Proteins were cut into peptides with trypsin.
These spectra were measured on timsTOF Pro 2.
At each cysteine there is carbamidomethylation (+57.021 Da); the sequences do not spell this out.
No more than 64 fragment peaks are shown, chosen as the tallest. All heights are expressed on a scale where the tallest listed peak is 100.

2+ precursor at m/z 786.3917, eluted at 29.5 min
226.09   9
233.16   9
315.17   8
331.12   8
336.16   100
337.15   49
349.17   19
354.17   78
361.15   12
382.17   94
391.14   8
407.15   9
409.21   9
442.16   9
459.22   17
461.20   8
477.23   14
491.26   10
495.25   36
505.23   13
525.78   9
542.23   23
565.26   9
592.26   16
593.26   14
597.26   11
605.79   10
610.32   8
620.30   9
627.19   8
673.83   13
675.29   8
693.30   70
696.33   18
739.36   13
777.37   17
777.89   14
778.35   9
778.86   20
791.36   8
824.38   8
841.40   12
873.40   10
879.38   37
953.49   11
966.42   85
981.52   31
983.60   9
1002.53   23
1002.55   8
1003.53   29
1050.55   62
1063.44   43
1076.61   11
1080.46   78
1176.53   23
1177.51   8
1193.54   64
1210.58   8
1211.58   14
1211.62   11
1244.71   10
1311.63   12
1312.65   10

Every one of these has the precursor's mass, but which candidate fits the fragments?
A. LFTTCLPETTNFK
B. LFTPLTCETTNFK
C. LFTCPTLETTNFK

Answer C: LFTCPTLETTNFK.

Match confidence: 99%
Ion assignments: 233.16: a2 | 491.26: y4-H2O | 525.78: y9²⁺ | 605.79: y10²⁺ | 610.32: y5 | 739.36: y6 | 777.89: parent-NH3²⁺ | 953.49: y8 | 1050.55: y9 | 1193.54: y10-NH3 | 1210.58: y10 | 1311.63: y11